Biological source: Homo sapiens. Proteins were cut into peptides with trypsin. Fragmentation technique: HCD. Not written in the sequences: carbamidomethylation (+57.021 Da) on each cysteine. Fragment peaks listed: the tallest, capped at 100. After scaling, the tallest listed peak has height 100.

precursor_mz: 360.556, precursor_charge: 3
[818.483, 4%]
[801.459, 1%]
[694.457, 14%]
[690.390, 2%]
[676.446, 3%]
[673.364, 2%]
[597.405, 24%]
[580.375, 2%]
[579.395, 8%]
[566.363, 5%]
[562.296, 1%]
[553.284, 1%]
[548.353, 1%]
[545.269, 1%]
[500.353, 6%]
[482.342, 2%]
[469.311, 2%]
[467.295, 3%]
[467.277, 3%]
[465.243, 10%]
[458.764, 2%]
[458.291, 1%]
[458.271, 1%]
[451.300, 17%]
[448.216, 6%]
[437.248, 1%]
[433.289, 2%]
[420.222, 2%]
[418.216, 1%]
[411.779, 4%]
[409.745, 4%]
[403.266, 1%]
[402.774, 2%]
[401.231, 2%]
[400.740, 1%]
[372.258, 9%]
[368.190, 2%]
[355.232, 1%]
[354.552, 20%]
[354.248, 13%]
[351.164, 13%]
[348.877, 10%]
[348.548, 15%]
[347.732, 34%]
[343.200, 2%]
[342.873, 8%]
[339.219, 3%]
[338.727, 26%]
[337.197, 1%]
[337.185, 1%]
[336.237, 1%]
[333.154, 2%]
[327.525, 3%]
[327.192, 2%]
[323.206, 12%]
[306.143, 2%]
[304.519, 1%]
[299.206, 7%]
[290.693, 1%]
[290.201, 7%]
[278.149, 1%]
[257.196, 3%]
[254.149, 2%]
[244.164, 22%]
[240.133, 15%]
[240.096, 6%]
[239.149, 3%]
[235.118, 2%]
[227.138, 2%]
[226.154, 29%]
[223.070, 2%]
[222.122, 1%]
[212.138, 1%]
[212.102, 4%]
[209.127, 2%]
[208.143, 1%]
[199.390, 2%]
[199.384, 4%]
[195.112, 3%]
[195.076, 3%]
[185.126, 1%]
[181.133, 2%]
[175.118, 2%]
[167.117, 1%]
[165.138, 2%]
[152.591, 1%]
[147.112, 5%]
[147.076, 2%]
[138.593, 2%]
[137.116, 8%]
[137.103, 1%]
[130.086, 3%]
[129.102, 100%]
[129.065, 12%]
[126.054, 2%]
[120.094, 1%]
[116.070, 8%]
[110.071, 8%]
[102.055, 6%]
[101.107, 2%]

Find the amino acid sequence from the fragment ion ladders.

The precursor m/z of 360.556 at charge 3+ translates to a neutral mass of 1078.646 Da.

y ladder, read from the C-terminal end, beginning with water plus a proton (19.018):
y1 147.112: +128.094 = K
y2 244.164: +97.052 = P
y3 372.258: +128.094 = K
y4 500.353: +128.095 = K
y5 597.405: +97.052 = P
y6 694.457: +97.052 = P
What remains between the final y ion and the whole peptide (MH+)? 385.20 = a stretch of undetermined residues

Reading, N- to C-terminus: (385.20 Da)PPKKPK (unresolved stretches are given as masses).

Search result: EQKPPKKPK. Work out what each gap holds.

The gap of 385.20 is EQK, calculated 385.196.
Peptide mass: 1078.650 Da (calculated).

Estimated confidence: 0.99
Ion assignments:
  101.107 K immonium
  102.055 a1
  129.102 y1-H2O
  130.086 y1-NH3
  147.112 y1
  226.154 y2-H2O
  227.138 y2-NH3
  240.096 b2-H2O
  244.164 y2
  290.693 y5-NH3^2
  299.206 y5^2
  323.206 internal KPP
  339.219 y6-NH3^2
  347.732 y6^2
  354.248 y3-H2O
  354.552 parent-H2O^3
  355.232 y3-NH3
  368.190 b3-H2O
  372.258 y3
  403.266 y7-NH3^2
  409.745 b7-H2O^2
  411.779 y7^2
  451.300 internal KPPK
  458.271 b8-H2O^2
  458.764 b8-NH3^2
  465.243 b4-H2O
  467.277 b8^2
  467.295 y8-NH3^2
  482.342 y4-H2O
  500.353 y4
  548.353 internal PPKKP
  562.296 b5-H2O
  580.375 y5-NH3
  597.405 y5
  690.390 b6-H2O
  694.457 y6
  818.483 b7-H2O